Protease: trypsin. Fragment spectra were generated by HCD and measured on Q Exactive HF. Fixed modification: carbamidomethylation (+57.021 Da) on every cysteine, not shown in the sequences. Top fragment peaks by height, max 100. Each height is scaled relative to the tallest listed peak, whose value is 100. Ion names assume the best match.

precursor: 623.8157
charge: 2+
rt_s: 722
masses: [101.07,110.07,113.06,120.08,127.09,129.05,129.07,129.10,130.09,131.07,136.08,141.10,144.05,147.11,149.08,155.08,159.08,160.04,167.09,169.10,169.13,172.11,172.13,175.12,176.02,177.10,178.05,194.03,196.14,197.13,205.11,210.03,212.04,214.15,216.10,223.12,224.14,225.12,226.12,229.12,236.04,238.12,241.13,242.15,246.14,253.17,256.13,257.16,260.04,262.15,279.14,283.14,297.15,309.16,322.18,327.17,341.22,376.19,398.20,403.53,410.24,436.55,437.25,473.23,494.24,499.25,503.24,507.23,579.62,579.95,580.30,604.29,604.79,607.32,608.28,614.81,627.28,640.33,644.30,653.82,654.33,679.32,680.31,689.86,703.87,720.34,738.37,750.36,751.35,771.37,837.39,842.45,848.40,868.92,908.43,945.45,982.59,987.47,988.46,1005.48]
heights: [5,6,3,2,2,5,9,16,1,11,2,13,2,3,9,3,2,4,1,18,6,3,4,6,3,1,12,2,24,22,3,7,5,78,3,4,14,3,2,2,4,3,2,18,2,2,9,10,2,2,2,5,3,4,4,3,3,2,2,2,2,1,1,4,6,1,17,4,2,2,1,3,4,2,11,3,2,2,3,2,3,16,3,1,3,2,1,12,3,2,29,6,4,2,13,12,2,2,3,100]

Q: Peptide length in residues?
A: Length: 12 residues.

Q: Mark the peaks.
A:
101.07	a1
141.10	internal-PA-CO
159.08	internal-AS
169.10	internal-PA
175.12	y1
214.15	a2
224.14	b2-H2O
225.12	b2-NH3
238.12	internal-PAS-H2O
242.15	b2
256.13	internal-PAS
262.15	y2
322.18	b3-NH3
327.17	internal-PASA
376.19	y3
398.20	internal-PASAA
410.24	b4
494.24	y10-H2O++
499.25	internal-PASAAT
503.24	y10++
507.23	y4
608.28	y5
614.81	prec-H2O++
679.32	y6
750.36	y7
837.39	y8
908.43	y9
987.47	y10-H2O
988.46	y10-NH3
1005.48	y10

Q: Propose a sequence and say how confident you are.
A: QIPASAATMNSR (0.99)

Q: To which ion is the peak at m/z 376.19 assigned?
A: That peak, m/z 376.19, is y3: the last 3 residues (NSR), charge 1+.

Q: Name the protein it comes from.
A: Spermatogenesis-associated protein 20 (Spata20, Q80YT5), residues 239 to 250.

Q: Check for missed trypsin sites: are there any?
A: No, none.

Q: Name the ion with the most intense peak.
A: The signal at m/z 1005.48 is annotated y10: the last 10 residues (PASAATMNSR), charge 1+.